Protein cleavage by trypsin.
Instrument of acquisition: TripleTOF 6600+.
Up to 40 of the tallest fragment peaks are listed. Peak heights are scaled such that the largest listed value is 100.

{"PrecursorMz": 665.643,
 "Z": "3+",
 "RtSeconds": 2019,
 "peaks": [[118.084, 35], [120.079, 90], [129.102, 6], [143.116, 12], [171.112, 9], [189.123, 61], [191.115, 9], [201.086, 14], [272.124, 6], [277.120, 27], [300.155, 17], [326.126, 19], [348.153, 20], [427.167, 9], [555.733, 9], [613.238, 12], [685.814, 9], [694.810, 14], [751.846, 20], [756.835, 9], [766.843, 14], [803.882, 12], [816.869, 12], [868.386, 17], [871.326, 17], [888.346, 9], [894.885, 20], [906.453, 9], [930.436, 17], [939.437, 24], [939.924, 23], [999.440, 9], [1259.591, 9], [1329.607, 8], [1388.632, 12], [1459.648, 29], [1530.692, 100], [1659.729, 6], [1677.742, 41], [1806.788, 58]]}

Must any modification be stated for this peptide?
No, none.

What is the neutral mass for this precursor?
1993.907 Da, obtained as 3 × (m/z − 1.00728).

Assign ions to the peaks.
y(1) = 118.084 | y(2) = 189.123 | b(3) = 326.126 | b(6) = 613.238 | b(8) = 871.326 | b(11) = 1259.591 | b(12) = 1388.632 | b(12)^2 = 694.810 | b(13) = 1459.648 | b(14) = 1530.692 | b(15) = 1677.742 | b(16) = 1806.788 | b(17)^2 = 939.437 | y(2)-18 = 171.112 | y(3)-18 = 300.155 | b(8)-18^2 = 427.167 | b(12)-18^2 = 685.814 | b(14)-18^2 = 756.835 | b(15)-18 = 1659.729 | b(16)-18^2 = 894.885 | EA internal = 201.086 | EAA internal = 272.124 | FE internal = 277.120 | AFE internal = 348.153 | F immonium = 120.079

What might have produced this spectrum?
GMHTGEEEKFLEAAFEAV
Certainty: 0.99

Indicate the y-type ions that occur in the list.
y1 and y2.

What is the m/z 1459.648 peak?
Assignment for m/z 1459.648: b(13), i.e. the first 13 residues (GMHTGEEEKFLEA), charge 1+.